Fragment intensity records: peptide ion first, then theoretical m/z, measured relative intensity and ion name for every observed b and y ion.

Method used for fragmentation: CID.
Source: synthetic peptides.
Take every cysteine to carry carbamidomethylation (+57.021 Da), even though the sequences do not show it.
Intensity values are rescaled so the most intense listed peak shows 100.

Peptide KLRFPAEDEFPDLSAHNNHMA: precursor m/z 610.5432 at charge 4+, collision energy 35
221.095	6	y2
238.487	1	b6^3+
242.186	2	b2
265.450	1	y7^3+
273.182	1	b4^2+
294.461	1	y8^3+
321.708	1	b5^2+
332.156	1	y9^3+
357.227	9	b6^2+
358.154	5	y3
362.153	6	y6^2+
362.857	3	b9^3+
370.498	1	y10^3+
397.672	6	y7^2+
398.287	5	b3
402.849	10	y11^3+
421.748	13	b7^2+
441.188	9	y8^2+
444.231	2	b11^3+
451.872	10	y12^3+
472.197	7	y4
479.261	26	b8^2+
482.574	4	b12^3+
497.730	85	y9^2+
520.268	3	b13^3+
543.783	29	b9^2+
545.356	13	b4
572.958	9	b15^3+
586.240	25	y5
599.921	4	y16^3+
603.770	11	y11^2+
617.317	24	b10^2+
618.644	8	b16^3+
632.272	6	y17^3+
642.409	3	b5
656.659	7	b17^3+
665.843	3	b11^2+
677.304	27	y12^2+
681.295	7	y18^3+
694.673	18	b18^3+
713.446	8	b6
723.299	100	y6
723.357	100	b12^2+
733.329	22	y19^3+
771.024	54	y20^3+
779.899	16	b13^2+
784.039	19	b20^3+
794.336	19	y7
799.339	19	y14^2+
823.415	18	b14^2+
842.488	12	b7
858.933	15	b15^2+
863.860	7	y15^2+
881.368	9	y8
899.378	3	y16^2+
927.463	2	b16^2+
957.515	3	b8
984.484	3	b17^2+
994.452	4	y9
1021.439	1	y18^2+
1041.506	10	b18^2+
1086.558	4	b9
1099.490	1	y19^2+
1109.479	1	y10
1206.532	2	y11
1233.626	3	b10

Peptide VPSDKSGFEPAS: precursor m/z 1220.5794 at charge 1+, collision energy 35
399.187	1	b4
403.182	1	y4
527.282	4	b5
550.251	1	y5
614.314	2	b6
671.336	2	b7
694.304	1	y7
818.404	14	b8
822.399	10	y8
937.426	4	y9
947.447	100	b9
1024.458	12	y10
1044.500	2	b10
1115.537	23	b11
1121.511	5	y11

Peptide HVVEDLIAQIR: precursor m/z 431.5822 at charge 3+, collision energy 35
168.605	1	b3^2+
175.119	3	y1
208.634	1	y3^2+
233.126	1	b4^2+
237.135	1	b2
244.153	14	y4^2+
288.203	36	y2
290.640	1	b5^2+
300.695	39	y5^2+
336.203	1	b3
347.182	14	b6^2+
357.237	4	y6^2+
403.724	100	b7^2+
414.751	2	y7^2+
416.262	20	y3
439.243	25	b8^2+
465.246	1	b4
479.272	1	y8^2+
487.299	95	y4
503.272	23	b9^2+
528.806	1	y9^2+
559.814	5	b10^2+
580.273	16	b5
600.383	19	y5
693.357	72	b6
713.467	1	y6
806.441	9	b7
828.494	1	y7
877.478	1	b8
1005.536	1	b9

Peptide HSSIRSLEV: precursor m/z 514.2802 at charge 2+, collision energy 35
213.111	1	b4^2+
225.098	32	b2
247.129	2	y2
291.161	1	b5^2+
302.177	2	y5^2+
312.130	2	b3
334.677	2	b6^2+
360.213	2	y3
391.219	18	b7^2+
402.235	1	y7^2+
425.214	5	b4
445.751	1	y8^2+
455.741	100	b8^2+
581.315	2	b5
603.346	7	y5
668.347	3	b6
716.430	10	y6
781.432	9	b7
803.462	65	y7
890.494	66	y8
910.474	5	b8

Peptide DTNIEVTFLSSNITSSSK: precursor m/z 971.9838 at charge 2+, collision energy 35
321.177	3	y3
331.125	2	b3
408.209	15	y4
444.209	5	b4
509.257	20	y5
512.269	1	y10^2+
573.251	8	b5
585.804	1	y11^2+
622.341	7	y6
636.328	1	y12^2+
672.320	16	b6
736.384	28	y7
750.383	1	y14^2+
773.368	15	b7
806.925	3	y15^2+
823.416	59	y8
863.947	2	y16^2+
910.448	100	y9
914.470	1	y17^2+
920.436	24	b8
1023.532	62	y10
1033.520	52	b9
1120.552	37	b10
1170.600	45	y11
1207.584	4	b11
1271.648	71	y12
1321.627	2	b12
1370.716	23	y13
1434.711	31	b13
1499.759	27	y14
1535.759	22	b14
1612.843	2	y15
1622.791	10	b15
1709.823	5	b16
1726.886	1	y16
1796.855	5	b17

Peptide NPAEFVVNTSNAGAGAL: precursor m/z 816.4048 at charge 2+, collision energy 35
260.160	6	y3
283.140	4	b3
331.198	3	y4
388.219	10	y5
412.183	12	b4
459.256	10	y6
559.251	20	b5
573.299	11	y7
658.320	100	b6
660.331	28	y8
757.388	88	b7
761.379	32	y9
871.431	30	b8
875.422	69	y10
972.479	29	b9
974.490	71	y11
1059.510	14	b10
1073.559	22	y12
1173.553	12	b11
1220.627	19	y13
1244.591	34	b12
1301.612	8	b13
1349.670	4	y14
1372.649	27	b14
1420.707	1	y15
1429.671	4	b15
1500.708	2	b16

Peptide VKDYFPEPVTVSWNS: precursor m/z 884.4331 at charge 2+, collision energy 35
343.198	3	b3
406.172	5	y3
440.216	1	b7^2+
493.204	15	y4
506.261	9	b4
538.277	2	b9^2+
592.273	5	y5
638.335	1	b11^2+
653.329	66	b5
681.851	1	b12^2+
693.320	23	y6
750.382	6	b6
774.890	6	b13^2+
792.389	2	y7
831.912	37	b14^2+
889.441	10	y8
976.477	3	b8
1018.484	4	y9
1075.546	66	b9
1115.537	100	y10
1176.594	19	b10
1262.605	20	y11
1275.662	77	b11
1362.694	17	b12
1425.668	2	y12
1540.695	6	y13
1548.773	14	b13
1668.790	1	y14

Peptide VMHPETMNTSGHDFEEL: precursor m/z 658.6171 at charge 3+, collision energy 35
231.116	1	b2
261.145	5	y2
368.175	1	b3
390.187	1	y3
413.683	1	b7^2+
423.685	1	y7^2+
467.201	1	y8^2+
470.704	3	b8^2+
517.725	1	y9^2+
521.228	4	b9^2+
537.255	1	y4
564.744	3	b10^2+
574.746	1	y10^2+
593.255	1	b11^2+
594.270	1	b5
695.318	1	b6
719.298	2	b13^2+
789.341	1	y6
803.838	1	y14^2+
826.359	2	b7
846.363	2	y7
857.353	100	b15^2+
872.368	1	y15^2+
933.395	2	y8
937.888	1	y16^2+
940.402	1	b8
1034.443	1	y9
1041.449	1	b9
1128.481	1	b10
1148.485	1	y10
1437.589	1	b13

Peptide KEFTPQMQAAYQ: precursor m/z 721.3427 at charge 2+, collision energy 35
258.145	10	b2
310.140	7	y2
366.190	1	b6^2+
381.177	3	y3
405.213	19	b3
452.214	6	y4
495.739	7	b8^2+
506.261	11	b4
531.258	4	b9^2+
580.273	5	y5
603.314	10	b5
648.308	94	b11^2+
731.372	2	b6
839.372	11	y7
862.413	5	b7
936.424	5	y8
990.471	8	b8
1037.472	63	y9
1132.546	6	b10
1184.541	4	y10
1295.609	100	b11
1313.583	56	y11

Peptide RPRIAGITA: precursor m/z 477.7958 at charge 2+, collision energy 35
191.103	56	y2
254.161	48	b2
262.177	5	b4^2+
297.695	10	b5^2+
304.187	1	y3
326.206	28	b6^2+
351.219	5	y7^2+
361.208	5	y4
382.748	43	b7^2+
399.745	2	y8^2+
410.262	10	b3
432.245	3	y5
433.272	100	b8^2+
523.346	4	b4
545.329	4	y6
594.383	3	b5
651.405	6	b6
701.430	41	y7
764.489	14	b7
798.483	90	y8
865.537	1	b8